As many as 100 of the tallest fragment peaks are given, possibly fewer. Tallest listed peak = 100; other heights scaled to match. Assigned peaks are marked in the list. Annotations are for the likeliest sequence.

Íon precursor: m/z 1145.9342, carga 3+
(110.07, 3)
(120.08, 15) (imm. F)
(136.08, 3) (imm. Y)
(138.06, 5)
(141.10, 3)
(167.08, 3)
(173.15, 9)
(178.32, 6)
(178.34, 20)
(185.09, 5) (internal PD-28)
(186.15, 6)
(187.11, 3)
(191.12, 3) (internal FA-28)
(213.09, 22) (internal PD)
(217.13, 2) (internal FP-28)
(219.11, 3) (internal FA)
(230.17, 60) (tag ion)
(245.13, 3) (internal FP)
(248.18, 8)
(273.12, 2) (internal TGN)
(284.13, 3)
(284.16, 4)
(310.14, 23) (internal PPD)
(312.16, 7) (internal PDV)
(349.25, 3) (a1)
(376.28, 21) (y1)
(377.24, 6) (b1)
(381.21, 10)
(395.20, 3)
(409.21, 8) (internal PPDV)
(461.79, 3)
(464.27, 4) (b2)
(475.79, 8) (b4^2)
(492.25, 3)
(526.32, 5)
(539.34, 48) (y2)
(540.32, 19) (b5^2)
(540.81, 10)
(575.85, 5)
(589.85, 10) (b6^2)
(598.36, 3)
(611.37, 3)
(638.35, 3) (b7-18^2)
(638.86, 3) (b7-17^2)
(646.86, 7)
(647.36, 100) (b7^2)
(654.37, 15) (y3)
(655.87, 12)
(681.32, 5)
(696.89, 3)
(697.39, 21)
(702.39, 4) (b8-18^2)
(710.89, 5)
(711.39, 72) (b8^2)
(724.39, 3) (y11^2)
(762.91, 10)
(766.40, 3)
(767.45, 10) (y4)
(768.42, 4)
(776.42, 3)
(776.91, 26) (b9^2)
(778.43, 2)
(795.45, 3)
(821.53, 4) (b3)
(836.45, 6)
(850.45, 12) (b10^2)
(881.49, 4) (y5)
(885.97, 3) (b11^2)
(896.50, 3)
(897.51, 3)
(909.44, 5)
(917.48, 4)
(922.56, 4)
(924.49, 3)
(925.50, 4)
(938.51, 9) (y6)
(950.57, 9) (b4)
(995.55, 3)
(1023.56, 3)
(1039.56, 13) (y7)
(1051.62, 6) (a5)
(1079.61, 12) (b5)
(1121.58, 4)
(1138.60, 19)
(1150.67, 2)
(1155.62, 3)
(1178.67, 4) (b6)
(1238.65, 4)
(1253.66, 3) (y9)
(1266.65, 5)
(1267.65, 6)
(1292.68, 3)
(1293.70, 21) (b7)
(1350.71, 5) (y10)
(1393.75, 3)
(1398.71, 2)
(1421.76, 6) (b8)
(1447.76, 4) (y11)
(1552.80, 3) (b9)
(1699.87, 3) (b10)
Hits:
1) (+229.16)-FSK(+229.16)EEVDQMFAAFPPDVTGNLDYK(+229.16) (99%)
PTMs: a TMT 6/10/11-plex tag on the N-terminus, a TMT 6/10/11-plex tag on K3 and a TMT 6/10/11-plex tag on K24
Precursor mass error: +3.8 ppm
Explained intensity: 69%
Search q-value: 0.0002
Protein: Myosin regulatory light chain 2, ventricular/cardiac muscle isoform (MYL2, P10916)
Measured neutral mass: 3434.781 Da

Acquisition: Species of origin: Homo sapiens. Experimental condition: material: lower extremity artery. Proteins were proteolysed with trypsin. Mass spectrometer: TripleTOF 5600. Fragmentation method: HCD.